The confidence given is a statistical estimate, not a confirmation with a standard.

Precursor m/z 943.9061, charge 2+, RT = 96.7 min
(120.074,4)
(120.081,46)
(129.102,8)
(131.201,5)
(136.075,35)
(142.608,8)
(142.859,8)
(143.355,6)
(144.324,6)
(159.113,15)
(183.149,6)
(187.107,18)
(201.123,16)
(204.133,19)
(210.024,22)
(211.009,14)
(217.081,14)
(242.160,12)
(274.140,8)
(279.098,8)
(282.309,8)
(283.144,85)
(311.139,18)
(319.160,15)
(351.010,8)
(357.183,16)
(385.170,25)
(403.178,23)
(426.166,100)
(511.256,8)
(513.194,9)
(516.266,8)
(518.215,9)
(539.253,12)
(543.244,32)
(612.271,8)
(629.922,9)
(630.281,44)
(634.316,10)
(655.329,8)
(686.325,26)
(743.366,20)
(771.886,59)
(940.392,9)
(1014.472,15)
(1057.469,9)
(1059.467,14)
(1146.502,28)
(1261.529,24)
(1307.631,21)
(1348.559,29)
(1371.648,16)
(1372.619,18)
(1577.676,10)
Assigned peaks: 426.166 = b3, 283.144 = a2, 120.081 = imm. F, 630.281 = y6, 136.075 = imm. Y, 543.244 = y5, 1348.559 = y13, 1146.502 = y11, 1261.529 = y12, 743.366 = y7, 311.139 = b2, 357.183 = y3, 201.123 = internal LS, 1059.467 = y10, 242.160 = y2, 539.253 = b4, 279.098 = internal YD, 511.256 = a4, 612.271 = y6-H2O
Ranked matches:
1. FYDLSDSDSNLSGEDSK[Label:13C(6)15N(2)] [99%]
Modifications: a heavy SILAC label on K17; Mass error: +1.7 ppm; Matched intensity: 54%; Bonds covered: 11 of 16; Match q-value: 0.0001; Observed mass: 1885.798 Da; Order not shown by the fragments: F1-Y2, D8-N10, G13-E14, S16-K17

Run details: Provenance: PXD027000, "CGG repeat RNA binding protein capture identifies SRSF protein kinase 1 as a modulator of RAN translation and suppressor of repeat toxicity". Organism of origin: Homo sapiens. Sample conditions: strain: HEK293T; material: cells; extract: FLAG pull-down of PP7-tagged RNA. Protein digestion was performed with trypsin. For these measurements the instrument was Orbitrap Fusion and fragmentation was done by HCD.